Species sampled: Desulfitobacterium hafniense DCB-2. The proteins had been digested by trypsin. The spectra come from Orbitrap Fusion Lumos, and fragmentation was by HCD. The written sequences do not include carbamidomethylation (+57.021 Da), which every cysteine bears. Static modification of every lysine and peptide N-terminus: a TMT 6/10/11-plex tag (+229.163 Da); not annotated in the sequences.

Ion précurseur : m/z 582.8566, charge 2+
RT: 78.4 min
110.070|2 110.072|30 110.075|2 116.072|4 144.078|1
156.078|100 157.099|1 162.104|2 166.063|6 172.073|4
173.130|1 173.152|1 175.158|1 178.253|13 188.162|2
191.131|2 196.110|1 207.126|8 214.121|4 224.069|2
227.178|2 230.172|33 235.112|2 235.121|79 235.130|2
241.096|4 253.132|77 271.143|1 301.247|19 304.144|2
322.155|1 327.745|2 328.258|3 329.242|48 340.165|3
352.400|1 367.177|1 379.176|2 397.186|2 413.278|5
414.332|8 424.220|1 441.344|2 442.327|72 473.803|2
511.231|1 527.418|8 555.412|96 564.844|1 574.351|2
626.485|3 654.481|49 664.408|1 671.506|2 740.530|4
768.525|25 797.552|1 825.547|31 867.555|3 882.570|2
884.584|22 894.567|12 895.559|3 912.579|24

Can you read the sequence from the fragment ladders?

The precursor, m/z 582.8566 with charge state 2+, has neutral mass 1163.699 Da.

y series, read from the C-terminus, beginning at water plus a proton (19.018):
y1 156.078: +137.060 = H
y2 253.132: +97.054 = P
y3 340.165: +87.033 = S
y4 397.186: +57.021 = G
y5 511.231: +114.045 = N
The gap from the last y ion to the whole peptide (MH+) is 653.47, which corresponds to unidentified residues

Here is the b series, read from the N-terminus and starting from a proton (1.007):
b1 329.242: +328.235 = V with the terminal +229.16
b2 442.327: +113.085 = L/I
b3 555.412: +113.085 = L/I
b4 654.481: +99.069 = V
b5 768.525: +114.044 = N
b6 825.547: +57.022 = G
b7 912.579: +87.032 = S
From the final b ion to the whole peptide (MH+ minus water): 234.12 = perhaps A + Y, or F + S, or H + P (order unknown)

VILVNGSPH matches; calculated mass 1163.687 Da. Caveat: nothing in these steps tells L from I.

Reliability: very strong, 99%
Interpreted peaks:
mz,ion
110.07,H immonium
144.08,int. NG-CO
156.08,y1
172.07,int. NG
214.12,int. VN
227.18,int. IL
230.17,cleaved tag
235.12,y2-H2O
253.13,y2
271.14,int. VNG
301.25,a1
322.16,y3-H2O
329.24,b1
340.17,y3
379.18,y4-H2O
397.19,y4
414.33,a2
442.33,b2
511.23,y5
527.42,a3
555.41,b3
626.49,a4
654.48,b4
740.53,a5
768.53,b5
797.55,a6
825.55,b6
884.58,a7
894.57,b7-H2O
895.56,b7-NH3
912.58,b7